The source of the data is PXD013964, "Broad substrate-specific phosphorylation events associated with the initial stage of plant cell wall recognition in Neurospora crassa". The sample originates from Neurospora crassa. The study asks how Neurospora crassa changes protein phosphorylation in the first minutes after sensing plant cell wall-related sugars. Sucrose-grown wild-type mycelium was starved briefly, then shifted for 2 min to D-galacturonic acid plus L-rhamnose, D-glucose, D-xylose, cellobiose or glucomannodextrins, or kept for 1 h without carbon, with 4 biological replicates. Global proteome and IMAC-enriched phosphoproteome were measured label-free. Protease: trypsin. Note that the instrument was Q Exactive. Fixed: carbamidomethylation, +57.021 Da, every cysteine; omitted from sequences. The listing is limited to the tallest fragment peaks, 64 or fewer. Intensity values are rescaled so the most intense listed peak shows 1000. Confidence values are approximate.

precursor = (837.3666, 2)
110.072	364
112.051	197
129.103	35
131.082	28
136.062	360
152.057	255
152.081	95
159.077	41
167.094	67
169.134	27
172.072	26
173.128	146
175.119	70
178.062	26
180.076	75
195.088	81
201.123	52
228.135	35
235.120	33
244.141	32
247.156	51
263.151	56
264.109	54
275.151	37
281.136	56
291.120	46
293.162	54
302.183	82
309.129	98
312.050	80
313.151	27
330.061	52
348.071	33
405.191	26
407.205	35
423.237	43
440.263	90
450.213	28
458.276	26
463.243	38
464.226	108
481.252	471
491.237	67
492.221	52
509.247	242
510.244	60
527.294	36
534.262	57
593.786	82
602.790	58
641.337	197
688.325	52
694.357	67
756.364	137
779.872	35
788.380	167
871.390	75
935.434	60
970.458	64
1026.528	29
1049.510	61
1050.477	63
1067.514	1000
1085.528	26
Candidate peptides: {"SINGHPVDDNSPVS[Phospho]R": "weak, 50%", "SINGHPVDDNS[Phospho]PVSR": "weak, 45%"}
Protein match: GATA type zinc finger protein asd-4 (asd-4, Q9HEV5) | Location: 118-132 | Protein's organism: Neurospora crassa
Peak annotations, assuming the first: 110.072 is immonium H | 167.094 is GH-CO internal | 172.072 is NG internal | 173.128 is a2 | 175.119 is y1 | 195.088 is GH internal | 201.123 is b2 | 228.135 is IN internal | 235.120 is HP internal | 244.141 is y2-H3PO4 | 309.129 is NGH internal | 440.263 is y4-H3PO4 | 481.252 is a5 | 491.237 is b5-H2O | 492.221 is b5-NH3 | 509.247 is b5 | 527.294 is y5-H3PO4 | 534.262 is y10-H3PO4++ | 602.790 is y11-H3PO4++ | 641.337 is y6-H3PO4 | 688.325 is y13-H3PO4++ | 756.364 is y7-H3PO4 | 788.380 is parent-H3PO4++ | 871.390 is y8-H3PO4 | 935.434 is b9 | 970.458 is y9-H3PO4 | 1067.514 is y10-H3PO4